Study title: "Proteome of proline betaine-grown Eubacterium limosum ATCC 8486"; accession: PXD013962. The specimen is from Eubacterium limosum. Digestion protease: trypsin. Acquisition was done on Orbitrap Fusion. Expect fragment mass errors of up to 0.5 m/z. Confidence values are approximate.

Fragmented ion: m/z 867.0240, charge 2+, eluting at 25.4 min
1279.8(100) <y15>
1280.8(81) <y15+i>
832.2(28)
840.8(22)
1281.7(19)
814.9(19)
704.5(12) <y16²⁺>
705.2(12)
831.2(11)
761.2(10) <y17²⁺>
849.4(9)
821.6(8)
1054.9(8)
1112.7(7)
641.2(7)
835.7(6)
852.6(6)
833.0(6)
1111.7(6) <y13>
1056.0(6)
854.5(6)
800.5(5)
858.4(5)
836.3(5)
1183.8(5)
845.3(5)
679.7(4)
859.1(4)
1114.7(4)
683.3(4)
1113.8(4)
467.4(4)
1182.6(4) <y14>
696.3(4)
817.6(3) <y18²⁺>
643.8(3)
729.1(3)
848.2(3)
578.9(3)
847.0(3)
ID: VLLKPAGPGTGVIAGGAVR
P(correct): 99%
PTMs: none
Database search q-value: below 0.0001
Observed mass: 1732.033 Da